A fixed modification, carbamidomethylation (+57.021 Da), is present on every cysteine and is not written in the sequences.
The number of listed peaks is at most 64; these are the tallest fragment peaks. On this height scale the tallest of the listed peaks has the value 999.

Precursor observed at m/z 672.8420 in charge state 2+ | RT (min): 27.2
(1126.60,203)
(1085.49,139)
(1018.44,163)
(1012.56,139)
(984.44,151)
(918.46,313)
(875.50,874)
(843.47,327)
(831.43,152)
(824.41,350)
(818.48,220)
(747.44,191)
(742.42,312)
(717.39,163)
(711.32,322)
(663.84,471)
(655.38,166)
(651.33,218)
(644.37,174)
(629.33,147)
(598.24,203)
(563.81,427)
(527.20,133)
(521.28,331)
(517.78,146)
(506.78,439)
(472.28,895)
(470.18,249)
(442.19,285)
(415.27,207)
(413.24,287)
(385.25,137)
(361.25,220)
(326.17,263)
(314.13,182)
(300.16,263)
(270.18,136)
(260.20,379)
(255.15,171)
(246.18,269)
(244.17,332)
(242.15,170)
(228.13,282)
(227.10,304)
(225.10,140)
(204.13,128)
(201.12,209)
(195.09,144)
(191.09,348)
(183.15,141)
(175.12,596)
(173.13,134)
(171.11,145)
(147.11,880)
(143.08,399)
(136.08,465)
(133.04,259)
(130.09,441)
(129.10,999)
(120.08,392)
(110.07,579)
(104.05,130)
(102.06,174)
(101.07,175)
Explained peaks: [(104.05, "imm M"), (110.07, "imm H"), (129.10, "y1-H2O"), (130.09, "y1-NH3"), (133.04, "imm C(cam)"), (147.11, "y1"), (191.09, "a2"), (195.09, "internal-GH"), (242.15, "internal-GAL"), (260.20, "y2"), (361.25, "y3"), (442.19, "a5"), (470.18, "b5"), (506.78, "y9++"), (521.28, "y4"), (527.20, "b6"), (563.81, "y11++"), (598.24, "b7"), (629.33, "y12++"), (663.84, "precursor-H2O++"), (711.32, "b8"), (747.44, "y6"), (818.48, "y7"), (824.41, "b9"), (875.50, "y8"), (984.44, "b10"), (1012.56, "y9"), (1085.49, "b11"), (1126.60, "y11")]
Peptide call: SMGGHGALICTLK, 0.99
Mass error: +0.3 ppm | Explained intensity: 52% | Cleavages seen: 11 of 12 | Protein: S-formylglutathione hydrolase (LOC116303122, A0A6P8IPS6) | Residues: 149-161 | Measured neutral mass: 1343.669 Da

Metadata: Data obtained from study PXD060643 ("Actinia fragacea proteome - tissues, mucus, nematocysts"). Taxonomy: Actinia fragacea. Sample details: extract: SDT buffer protein extract, trypsin digest. Digestion: trypsin. Setup: Q Exactive HF, HCD.